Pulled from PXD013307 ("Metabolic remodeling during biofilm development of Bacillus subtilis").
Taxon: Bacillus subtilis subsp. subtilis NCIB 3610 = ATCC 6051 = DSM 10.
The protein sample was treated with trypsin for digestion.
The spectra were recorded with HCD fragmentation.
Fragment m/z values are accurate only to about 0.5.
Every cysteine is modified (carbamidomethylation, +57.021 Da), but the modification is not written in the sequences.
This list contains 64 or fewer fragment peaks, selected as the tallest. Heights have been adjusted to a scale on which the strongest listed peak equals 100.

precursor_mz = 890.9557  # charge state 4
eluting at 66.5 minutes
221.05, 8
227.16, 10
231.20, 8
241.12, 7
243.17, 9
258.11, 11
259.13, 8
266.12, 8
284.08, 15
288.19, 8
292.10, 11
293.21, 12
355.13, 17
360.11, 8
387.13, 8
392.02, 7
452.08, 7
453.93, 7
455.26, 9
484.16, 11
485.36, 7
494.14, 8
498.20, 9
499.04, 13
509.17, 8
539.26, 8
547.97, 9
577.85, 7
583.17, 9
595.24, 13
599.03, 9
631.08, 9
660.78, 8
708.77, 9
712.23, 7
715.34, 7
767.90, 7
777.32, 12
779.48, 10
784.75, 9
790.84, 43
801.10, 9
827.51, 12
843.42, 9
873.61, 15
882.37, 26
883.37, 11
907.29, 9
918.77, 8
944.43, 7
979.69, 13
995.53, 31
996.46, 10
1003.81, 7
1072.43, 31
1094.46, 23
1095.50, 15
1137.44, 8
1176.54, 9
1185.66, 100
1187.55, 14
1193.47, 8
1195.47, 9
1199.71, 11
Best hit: SPVPIVLAASVEEQEETPSVAIDYEQAIYDAVK [0.90]
Modifications: none
Molecular formula: C159H250N36O56
Calculated mass: 3559.7821 Da
Precursor error: +3.2 ppm
Matched intensity: 11%
Protein match: Catabolite control protein A (ccpA, P25144)
Neutral mass: 3559.794 Da
Peak labels: 266.12: b3-H2O | 284.08: b3 | 494.14: b5 | 595.24: y5 | 777.32: b8 | 779.48: y7 | 907.29: y8 | 1199.71: y21 2+ or y10